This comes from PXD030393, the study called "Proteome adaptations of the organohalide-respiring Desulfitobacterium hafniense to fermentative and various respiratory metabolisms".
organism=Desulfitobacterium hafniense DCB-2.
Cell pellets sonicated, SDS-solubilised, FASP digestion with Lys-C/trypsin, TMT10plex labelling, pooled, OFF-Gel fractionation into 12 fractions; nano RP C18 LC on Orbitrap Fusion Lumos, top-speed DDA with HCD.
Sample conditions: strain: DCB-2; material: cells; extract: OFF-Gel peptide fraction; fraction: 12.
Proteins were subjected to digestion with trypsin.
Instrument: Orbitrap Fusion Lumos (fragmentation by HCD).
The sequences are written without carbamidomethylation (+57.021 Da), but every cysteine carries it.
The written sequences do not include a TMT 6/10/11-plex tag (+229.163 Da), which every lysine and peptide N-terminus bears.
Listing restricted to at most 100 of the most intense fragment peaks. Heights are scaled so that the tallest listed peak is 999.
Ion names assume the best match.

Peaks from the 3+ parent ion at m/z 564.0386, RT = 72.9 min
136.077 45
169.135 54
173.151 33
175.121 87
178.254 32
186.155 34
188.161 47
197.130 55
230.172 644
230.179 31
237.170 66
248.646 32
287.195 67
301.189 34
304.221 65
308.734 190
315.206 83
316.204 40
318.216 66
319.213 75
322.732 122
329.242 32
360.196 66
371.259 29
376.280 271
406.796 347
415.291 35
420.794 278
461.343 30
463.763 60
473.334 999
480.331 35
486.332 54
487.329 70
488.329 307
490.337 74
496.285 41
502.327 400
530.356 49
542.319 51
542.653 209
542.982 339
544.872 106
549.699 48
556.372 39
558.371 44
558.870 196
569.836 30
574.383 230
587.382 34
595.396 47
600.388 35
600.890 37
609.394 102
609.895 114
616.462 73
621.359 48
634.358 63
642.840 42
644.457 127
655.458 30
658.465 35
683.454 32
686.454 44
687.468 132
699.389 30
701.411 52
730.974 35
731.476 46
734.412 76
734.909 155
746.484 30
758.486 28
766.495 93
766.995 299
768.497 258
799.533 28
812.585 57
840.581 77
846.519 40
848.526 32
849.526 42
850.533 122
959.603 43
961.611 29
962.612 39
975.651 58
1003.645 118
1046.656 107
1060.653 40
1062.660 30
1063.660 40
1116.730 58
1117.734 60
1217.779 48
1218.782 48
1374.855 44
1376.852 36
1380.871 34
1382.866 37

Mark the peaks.
376.280 [y1]; 473.334 [y2]; 237.170 [y2^2]; 574.383 [y3]; 687.468 [y4]; 850.533 [y5]; 1046.656 [y7]; 287.195 [b1]; 644.457 [b2]; 322.732 [b2^2]; 371.259 [b3^2]; 840.581 [b4]; 420.794 [b4^2]; 1003.645 [b5]; 502.327 [b5^2]; 1116.730 [b6]; 558.870 [b6^2]; 1217.779 [b7]; 609.394 [b7^2]; 556.372 [y3-H2O]; 600.388 [b7-H2O^2]; 616.462 [a2]; 812.585 [a4]; 975.651 [a5]; 360.196 [int(PVY)]; 136.077 [imm. Y]; 230.172 [whole tag]; 600.890 [b7-H2O^2 13C]; 609.895 [b7^2 13C]; 1117.734 [b6 13C]; 1218.782 [b7 13C]

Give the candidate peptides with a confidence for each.
#1 GKPVYLTPK 0.99

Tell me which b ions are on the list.
b1, b2, b3, b4, b5, b6 and b7.